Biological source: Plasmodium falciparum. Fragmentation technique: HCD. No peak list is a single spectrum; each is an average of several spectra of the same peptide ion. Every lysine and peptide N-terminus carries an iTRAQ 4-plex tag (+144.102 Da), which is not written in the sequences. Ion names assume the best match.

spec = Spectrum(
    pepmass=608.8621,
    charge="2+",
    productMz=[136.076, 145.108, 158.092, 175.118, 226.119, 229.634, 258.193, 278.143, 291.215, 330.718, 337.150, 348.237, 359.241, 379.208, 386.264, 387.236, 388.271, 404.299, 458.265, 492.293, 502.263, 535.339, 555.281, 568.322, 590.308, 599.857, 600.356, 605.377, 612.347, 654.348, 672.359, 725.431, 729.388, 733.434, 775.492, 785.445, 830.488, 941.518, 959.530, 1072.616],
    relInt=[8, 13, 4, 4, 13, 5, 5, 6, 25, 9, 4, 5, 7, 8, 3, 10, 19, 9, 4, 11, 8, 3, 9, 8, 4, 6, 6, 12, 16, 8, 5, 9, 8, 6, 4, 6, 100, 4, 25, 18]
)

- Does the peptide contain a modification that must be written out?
  No, there is none to report.

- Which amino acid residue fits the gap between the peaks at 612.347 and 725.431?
  It works out to 113.084, which fits leucine or isoleucine (L/I) (residue mass 113.084).

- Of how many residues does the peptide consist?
  The peptide is 9 residues long.

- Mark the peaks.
  145.108 is intact tag, 158.092 is y1-NH3, 175.118 is y1, 226.119 is int(PQ), 258.193 is b1, 359.241 is a2, 379.208 is y3, 387.236 is b2, 492.293 is y4, 599.857 is p-H2O(2+), 600.356 is p-H2O(2+) iso1, 605.377 is y5, 612.347 is b4, 725.431 is b5, 733.434 is y6, 830.488 is y7, 941.518 is y8-H2O, 959.530 is y8

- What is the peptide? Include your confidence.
  LEPQLLFGR [very high, 99%]

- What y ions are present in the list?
  y1, y3, y4, y5, y6, y7 and y8.

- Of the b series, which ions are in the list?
  b1, b2, b4 and b5.

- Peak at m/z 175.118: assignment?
  m/z 175.118 is identified as y1, representing the last residue (R), charge 1+.